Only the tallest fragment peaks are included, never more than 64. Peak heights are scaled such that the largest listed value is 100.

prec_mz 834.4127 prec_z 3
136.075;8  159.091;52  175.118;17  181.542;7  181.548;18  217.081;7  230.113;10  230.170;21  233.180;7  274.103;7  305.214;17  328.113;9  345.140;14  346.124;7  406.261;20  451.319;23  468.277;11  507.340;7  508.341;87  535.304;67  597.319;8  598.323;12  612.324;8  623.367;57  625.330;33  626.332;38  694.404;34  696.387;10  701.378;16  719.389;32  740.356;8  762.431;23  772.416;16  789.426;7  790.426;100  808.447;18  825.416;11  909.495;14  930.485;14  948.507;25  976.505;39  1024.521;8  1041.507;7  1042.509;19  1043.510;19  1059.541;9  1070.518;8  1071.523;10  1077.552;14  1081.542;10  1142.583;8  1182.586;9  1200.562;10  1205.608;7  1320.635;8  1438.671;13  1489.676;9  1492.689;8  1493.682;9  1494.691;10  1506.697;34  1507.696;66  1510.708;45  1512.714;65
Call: [+304.2071]-TEPSAWTQDTGDTNANGK[+304.2071] (0.90)
Mods: a TMTpro tag on the N-terminus and a TMTpro tag on K18
Theoretical neutral mass: 2500.2327 Da
Precursor error: -6.6 ppm
Backbone bonds with an ion: 10 of 17
Protein's organism: Mus musculus
Neutral mass: 2500.216 Da
Order not fixed by the main ion series: P3-S4, T10-N16
Assignments:
y1: 451.319
y2: 508.341
b1: 406.261
b2: 535.304
b4: 719.389
b5: 790.426
b6: 976.505
b7: 1077.552
b8: 1205.608
b9: 1320.635
b4-H2O: 701.378
b5-H2O: 772.416
b7-H2O: 1059.541
a5: 762.431
a6: 948.507
internal DTG: 274.103
internal TQD: 345.140
immonium W: 159.091
intact tag: 305.214

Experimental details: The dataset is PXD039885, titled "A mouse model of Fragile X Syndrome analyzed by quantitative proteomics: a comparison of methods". Source species: Mus musculus. Sample conditions: material: cerebellum; tmt mix: wild type and Fmr1 knockout. Peptides were produced with trypsin as the protease. Instrument: Orbitrap Eclipse; fragmentation: HCD.